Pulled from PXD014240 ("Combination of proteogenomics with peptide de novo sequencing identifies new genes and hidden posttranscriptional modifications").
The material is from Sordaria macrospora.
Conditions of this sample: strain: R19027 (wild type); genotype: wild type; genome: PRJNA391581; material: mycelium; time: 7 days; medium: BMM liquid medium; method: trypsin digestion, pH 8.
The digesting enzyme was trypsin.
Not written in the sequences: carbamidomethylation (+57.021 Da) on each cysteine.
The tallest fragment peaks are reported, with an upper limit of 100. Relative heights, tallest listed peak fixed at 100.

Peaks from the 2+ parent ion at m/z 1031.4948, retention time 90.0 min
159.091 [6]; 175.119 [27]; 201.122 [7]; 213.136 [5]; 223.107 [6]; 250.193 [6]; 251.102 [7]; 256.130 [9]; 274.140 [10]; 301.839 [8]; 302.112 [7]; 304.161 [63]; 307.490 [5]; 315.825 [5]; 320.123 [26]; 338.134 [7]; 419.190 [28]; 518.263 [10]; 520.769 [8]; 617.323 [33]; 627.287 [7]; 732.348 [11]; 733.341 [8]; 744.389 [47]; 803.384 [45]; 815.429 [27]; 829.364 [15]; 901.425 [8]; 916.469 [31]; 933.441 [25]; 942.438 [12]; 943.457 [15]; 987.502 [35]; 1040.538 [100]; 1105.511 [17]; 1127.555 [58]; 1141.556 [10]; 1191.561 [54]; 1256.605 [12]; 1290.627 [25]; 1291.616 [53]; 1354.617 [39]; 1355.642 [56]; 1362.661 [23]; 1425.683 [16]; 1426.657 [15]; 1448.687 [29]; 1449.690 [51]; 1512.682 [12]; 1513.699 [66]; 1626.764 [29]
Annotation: {"175.119": "y1+", "304.161": "y2+", "419.190": "y3+", "518.263": "y4+", "617.323": "y5+", "732.348": "y6+", "803.384": "y7+", "916.469": "y8+", "987.502": "y9+", "1191.561": "y11+", "1354.617": "y12+", "1425.683": "y13+", "1512.682": "y14+", "251.102": "b2+", "338.134": "b3+", "1290.627": "y12-CH4SO+", "1448.687": "y14-CH4SO+", "320.123": "b3-H2O+", "223.107": "a2+", "256.130": "internal SSV-H2O", "274.140": "internal SSV", "1449.690": "y14-CH4SO+ iso1"}
Putative IDs: {"YSSVLSAYGM(ox)ALADVVDER": "high"}
Mods: oxidation on M10; Elemental formula: C89H140N22O32S; Precursor error: +1.2 ppm; Explained intensity: 46%; Backbone bonds with an ion: 15 of 18; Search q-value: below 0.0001; Organism: Sordaria macrospora; Observed mass: 2060.975 Da